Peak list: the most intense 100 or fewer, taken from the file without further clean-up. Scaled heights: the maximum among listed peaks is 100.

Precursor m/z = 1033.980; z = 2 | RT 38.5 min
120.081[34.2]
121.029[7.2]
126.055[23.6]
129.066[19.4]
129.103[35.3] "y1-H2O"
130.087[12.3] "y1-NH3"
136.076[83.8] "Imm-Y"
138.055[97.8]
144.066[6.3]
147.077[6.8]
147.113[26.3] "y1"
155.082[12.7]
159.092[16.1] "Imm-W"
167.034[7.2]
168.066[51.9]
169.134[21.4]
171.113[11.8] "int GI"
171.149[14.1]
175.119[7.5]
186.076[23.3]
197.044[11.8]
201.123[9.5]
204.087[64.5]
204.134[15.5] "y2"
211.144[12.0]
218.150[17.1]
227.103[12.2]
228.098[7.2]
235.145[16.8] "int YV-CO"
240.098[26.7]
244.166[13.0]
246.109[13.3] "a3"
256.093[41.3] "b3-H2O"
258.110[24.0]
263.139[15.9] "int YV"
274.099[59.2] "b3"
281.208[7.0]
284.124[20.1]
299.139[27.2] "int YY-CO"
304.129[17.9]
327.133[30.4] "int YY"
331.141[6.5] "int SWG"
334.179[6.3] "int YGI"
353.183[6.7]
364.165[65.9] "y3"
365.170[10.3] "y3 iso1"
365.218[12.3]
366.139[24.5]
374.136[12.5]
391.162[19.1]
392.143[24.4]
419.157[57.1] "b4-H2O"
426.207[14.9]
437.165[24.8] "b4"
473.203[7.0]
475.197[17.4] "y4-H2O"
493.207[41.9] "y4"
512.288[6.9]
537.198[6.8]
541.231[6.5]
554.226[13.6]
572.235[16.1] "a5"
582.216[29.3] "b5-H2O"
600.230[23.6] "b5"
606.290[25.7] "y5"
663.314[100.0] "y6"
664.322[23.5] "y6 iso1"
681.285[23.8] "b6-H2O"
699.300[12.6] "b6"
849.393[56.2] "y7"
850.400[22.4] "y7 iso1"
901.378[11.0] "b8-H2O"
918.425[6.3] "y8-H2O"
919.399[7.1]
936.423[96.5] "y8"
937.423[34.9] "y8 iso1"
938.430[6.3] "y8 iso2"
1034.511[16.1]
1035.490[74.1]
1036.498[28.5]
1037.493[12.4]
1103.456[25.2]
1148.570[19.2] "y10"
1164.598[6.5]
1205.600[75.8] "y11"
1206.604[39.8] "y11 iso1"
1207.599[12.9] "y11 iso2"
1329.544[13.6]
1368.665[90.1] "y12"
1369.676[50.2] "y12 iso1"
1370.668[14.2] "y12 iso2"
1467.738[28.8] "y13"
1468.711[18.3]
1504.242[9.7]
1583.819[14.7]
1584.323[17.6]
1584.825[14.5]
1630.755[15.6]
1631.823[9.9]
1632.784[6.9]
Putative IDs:
#1 DGTYYVYGIVSWGLEC(+57.02)GK | 0.99
Modifications: carbamidomethylation on C16
Chemical formula: C95H135N21O29S
Calculated mass: 2065.9455 Da
Share of listed intensity explained: 59%
Backbone bonds with an ion: 14 of 17
Protein match: Factor VII-activating protease (HABP2, Q14520)
Residues: 518-535
Neutral mass: 2065.945 Da
Order not fixed by the main ion series: D1-T3, I9-V10

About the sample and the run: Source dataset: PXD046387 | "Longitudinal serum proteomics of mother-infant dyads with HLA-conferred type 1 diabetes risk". The sample was sourced from Homo sapiens. Recorded for this sample: material: serum; clinical group: HLA-conferred type 1 diabetes risk. Proteins were cut into peptides with trypsin. Peptides were fragmented with HCD and the spectra were recorded on Q Exactive HF.